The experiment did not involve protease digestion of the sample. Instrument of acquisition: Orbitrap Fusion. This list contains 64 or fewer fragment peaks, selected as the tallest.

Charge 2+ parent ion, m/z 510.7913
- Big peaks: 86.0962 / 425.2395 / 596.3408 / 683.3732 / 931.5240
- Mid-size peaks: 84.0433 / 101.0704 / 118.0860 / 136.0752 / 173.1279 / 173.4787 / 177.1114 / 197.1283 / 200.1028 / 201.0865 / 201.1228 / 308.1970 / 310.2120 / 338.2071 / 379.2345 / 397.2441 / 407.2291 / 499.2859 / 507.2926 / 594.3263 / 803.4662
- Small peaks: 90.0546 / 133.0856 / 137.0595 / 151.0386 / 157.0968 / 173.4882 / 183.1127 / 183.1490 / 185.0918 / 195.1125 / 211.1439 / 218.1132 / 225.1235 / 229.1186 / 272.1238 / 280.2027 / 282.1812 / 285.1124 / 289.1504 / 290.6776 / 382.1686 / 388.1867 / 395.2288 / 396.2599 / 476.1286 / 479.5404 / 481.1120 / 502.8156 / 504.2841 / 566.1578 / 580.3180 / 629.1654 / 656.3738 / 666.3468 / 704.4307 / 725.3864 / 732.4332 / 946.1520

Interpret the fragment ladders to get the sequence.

In neutral form, the 2+ precursor at m/z 510.7913 has a mass of 1019.568 Da.

From the C-terminus, the y series, with water plus one proton (19.018) as its origin:
y1 90.0546: +71.0368 = A
y2 218.1132: +128.0586 = Q
y3 289.1504: +71.0372 = A
y5 499.2859: +210.1355 = a gap that may be L/I + P (this step gives no order)
y6 596.3408: +97.0549 = P
y7 683.3732: +87.0324 = S
What remains between the final y ion and the whole peptide (MH+)? 337.20 = a stretch that the mass alone does not identify

b series, N-terminal residue first, counted from a proton (1.007):
b(n) 225.1235: +224.1162 = a stretch that the mass alone does not identify
b(n) 338.2071: +113.0836 = L/I
b(n) 425.2395: +87.0324 = S
b(n) 732.4332: +307.1937 = a stretch that the mass alone does not identify
b(n) 803.4662: +71.0330 = A
b(n) 931.5240: +128.0578 = Q
Subtracting water and the last b ion from MH+: 71.04 = A

Partial sequence: (224.1162 Da)LSP(210.1355 Da)AQA. L is written for L/I.

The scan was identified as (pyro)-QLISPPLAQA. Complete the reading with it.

Gap 224.1162 -> (pyro)-QL (224.116)
Gap 210.1355 -> PL (210.137)
Peptide mass: 1019.565 Da (calculated).

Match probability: 0.99
Matched peaks:
| m/z | ion |
|---|---|
| 596.3408 | y6 |
| 86.0962 | imm L/I |
| 425.2395 | b4 |
| 683.3732 | y7 |
| 931.5240 | b9 |
| 338.2071 | b3 |
| 507.2926 | internal-PPLAQ |
| 379.2345 | internal-PPLA |
| 84.0433 | a1 |
| 200.1028 | y2-H2O |
| 310.2120 | a3 |
| 397.2441 | a4 |
| 308.1970 | internal-PPL |
| 201.0865 | y2-NH3 |
| 197.1283 | a2 |
| 803.4662 | b8 |
| 407.2291 | b4-H2O |
| 173.1279 | internal-IS-CO |
| 101.0704 | imm Q |
| 201.1228 | internal-IS |
| 499.2859 | y5 |
| 90.0546 | y1 |
| 218.1132 | y2 |
| 185.0918 | internal-SP |
| 282.1812 | internal-PLA |
| 225.1235 | b2 |
| 395.2288 | internal-ISPP |
| 183.1127 | internal-IS-H2O |
| 183.1490 | internal-PL-CO |
| 211.1439 | internal-PL |
| 504.2841 | b5-H2O |
| 732.4332 | b7 |
| 666.3468 | y7-NH3 |
| 195.1125 | internal-PP |
| 157.0968 | internal-SP-CO |
| 289.1504 | y3 |
| 272.1238 | y3-NH3 |
| 704.4307 | a7 |